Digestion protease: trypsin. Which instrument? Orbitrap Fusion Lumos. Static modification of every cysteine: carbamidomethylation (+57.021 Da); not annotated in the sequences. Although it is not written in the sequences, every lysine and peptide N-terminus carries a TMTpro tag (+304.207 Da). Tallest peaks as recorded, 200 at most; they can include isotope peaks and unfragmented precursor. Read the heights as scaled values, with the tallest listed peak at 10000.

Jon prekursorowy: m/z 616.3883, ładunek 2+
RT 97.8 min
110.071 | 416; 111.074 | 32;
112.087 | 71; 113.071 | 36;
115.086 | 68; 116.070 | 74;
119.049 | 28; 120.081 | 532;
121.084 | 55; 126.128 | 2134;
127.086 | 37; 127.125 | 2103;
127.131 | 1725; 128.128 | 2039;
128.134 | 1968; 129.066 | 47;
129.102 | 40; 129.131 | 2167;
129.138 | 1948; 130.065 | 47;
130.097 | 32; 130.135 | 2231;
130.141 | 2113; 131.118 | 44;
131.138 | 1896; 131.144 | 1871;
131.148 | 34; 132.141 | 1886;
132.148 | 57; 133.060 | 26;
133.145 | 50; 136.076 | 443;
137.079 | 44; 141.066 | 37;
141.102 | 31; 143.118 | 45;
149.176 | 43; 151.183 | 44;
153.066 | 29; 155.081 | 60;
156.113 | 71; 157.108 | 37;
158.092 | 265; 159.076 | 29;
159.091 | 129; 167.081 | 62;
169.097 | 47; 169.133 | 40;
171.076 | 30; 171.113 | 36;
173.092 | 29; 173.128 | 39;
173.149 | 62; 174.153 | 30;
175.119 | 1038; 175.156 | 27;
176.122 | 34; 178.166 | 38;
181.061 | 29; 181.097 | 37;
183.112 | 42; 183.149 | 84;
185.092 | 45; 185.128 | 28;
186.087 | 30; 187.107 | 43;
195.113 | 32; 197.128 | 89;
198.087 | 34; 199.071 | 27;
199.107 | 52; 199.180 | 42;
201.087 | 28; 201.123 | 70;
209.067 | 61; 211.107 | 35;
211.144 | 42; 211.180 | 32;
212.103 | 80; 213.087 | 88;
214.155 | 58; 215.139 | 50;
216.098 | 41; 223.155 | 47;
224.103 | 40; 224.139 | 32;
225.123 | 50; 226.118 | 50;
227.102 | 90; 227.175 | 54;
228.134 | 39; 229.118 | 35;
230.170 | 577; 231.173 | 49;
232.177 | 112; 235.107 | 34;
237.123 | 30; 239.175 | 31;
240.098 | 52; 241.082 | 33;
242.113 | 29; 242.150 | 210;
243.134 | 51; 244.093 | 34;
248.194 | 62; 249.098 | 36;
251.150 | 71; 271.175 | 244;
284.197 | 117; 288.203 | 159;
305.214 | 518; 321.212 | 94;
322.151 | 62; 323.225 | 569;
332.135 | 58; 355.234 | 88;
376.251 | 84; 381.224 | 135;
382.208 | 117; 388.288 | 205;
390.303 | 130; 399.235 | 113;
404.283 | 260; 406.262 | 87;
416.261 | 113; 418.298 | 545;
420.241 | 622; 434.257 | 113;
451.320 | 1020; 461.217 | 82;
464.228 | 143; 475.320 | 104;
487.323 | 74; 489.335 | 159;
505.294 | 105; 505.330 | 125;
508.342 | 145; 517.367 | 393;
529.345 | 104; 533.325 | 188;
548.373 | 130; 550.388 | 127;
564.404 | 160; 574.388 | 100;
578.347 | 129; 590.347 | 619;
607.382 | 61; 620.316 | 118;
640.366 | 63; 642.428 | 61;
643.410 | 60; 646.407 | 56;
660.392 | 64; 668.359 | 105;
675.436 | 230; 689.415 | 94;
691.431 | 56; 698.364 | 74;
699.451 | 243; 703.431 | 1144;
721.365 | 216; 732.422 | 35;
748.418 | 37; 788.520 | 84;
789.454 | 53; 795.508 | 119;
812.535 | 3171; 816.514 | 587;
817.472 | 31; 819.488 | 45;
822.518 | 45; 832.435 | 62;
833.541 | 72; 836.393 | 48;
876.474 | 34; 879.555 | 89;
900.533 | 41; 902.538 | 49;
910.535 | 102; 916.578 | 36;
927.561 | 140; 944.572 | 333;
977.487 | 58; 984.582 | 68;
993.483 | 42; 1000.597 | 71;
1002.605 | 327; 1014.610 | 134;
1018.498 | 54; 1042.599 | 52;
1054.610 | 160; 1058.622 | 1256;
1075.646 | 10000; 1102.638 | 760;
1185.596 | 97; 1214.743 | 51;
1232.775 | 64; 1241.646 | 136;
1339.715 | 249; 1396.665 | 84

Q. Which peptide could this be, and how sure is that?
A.
  DLGLLQLR (prob. 99%)

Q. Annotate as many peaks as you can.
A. 175.12 = y1, 288.20 = y2, 416.26 = y3, 529.35 = y4, 642.43 = y5, 699.45 = y6, 812.54 = y7, 420.24 = b1, 533.33 = b2, 590.35 = b3, 703.43 = b4, 816.51 = b5, 944.57 = b6, 157.11 = y1-18, 158.09 = y1-17, 271.18 = y2-17, 399.24 = y3-17, 795.51 = y7-17, 505.33 = a2, 675.44 = a4, 788.52 = a5, 916.58 = a6, 607.38 = prec-18^2, 284.20 = internal LGL, 355.23 = internal LLQ, 112.09 = imm. R-17, 305.21 = cleaved tag, 126.13 = tag reporter, 127.13 = tag reporter, 127.13 = tag reporter, 128.13 = tag reporter, 128.13 = tag reporter, 129.13 = tag reporter, 129.14 = tag reporter, 130.14 = tag reporter, 130.14 = tag reporter, 131.14 = tag reporter, 131.14 = tag reporter, 131.15 = tag reporter, 132.14 = tag reporter, 132.15 = tag reporter, 133.15 = tag reporter, 176.12 = y1 iso1

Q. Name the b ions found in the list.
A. b1, b2, b3, b4, b5 and b6.

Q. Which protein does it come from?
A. Tetratricopeptide repeat protein 39B (Ttc39b, Q8BYY4), residues 268 to 275.

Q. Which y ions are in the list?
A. y1, y2, y3, y4, y5, y6 and y7.